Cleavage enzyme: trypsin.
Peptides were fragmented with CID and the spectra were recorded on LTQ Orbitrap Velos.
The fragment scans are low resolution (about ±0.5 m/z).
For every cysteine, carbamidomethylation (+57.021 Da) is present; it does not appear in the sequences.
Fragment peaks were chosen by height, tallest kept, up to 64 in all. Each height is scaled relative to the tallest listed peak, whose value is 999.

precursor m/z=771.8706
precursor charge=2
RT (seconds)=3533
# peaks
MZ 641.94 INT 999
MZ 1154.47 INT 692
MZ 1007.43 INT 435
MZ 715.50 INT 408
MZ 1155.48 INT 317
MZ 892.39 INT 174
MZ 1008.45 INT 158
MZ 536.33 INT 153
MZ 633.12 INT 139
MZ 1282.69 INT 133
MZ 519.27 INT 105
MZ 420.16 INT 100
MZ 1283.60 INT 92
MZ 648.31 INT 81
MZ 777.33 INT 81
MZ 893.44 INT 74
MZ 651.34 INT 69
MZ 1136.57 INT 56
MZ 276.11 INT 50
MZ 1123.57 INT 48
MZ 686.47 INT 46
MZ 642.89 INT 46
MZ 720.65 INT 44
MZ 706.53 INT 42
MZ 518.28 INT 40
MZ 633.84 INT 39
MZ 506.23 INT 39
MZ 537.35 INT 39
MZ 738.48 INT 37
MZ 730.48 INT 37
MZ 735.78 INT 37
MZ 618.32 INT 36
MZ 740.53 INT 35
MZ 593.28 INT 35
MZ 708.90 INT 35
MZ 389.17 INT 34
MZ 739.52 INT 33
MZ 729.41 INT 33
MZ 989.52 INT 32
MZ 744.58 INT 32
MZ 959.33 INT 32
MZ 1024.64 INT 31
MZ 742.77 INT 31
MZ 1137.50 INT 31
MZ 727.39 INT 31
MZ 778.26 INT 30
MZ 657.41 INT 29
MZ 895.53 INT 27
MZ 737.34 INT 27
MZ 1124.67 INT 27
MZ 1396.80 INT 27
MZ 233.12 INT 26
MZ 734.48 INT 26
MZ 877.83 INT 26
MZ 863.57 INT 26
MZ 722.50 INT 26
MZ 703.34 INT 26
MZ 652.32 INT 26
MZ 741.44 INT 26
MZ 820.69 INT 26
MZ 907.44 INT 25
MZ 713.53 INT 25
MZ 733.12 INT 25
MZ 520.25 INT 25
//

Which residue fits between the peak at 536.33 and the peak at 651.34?
Delta = 115.01; match: aspartate (D) (residue mass 115.03).

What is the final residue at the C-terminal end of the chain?
That is lysine (K).

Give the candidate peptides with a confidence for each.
{"IFKFDDEEVGSEK": 0.99}

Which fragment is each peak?
y_11²⁺ (641.94); y_10 (1154.47); y_9 (1007.43); y_12²⁺ (715.50); y_10 M+1 (1155.48); y_8 (892.39); y_9 M+1 (1008.45); b_4 (536.33); y_11 (1282.69); y_5 or b_4-NH3 (519.27); y_4 (420.16); y_11 M+1 (1283.60); y_6 (648.31); y_7 (777.33); y_8 M+1 (893.44); b_5 (651.34); y_10-H2O (1136.57); y_2 (276.11); b_9 (1123.57); b_4-H2O (518.28); b_4 M+1 (537.35); y_7 M+1 (778.26); b_7 (895.53); b_9 M+1 (1124.67); a_2 (233.12); b_5 M+1 (652.32)

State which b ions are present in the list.
b4, b5, b7 and b9.

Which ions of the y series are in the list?
y2, y4, y6, y7, y8, y9, y10, y11 and y12.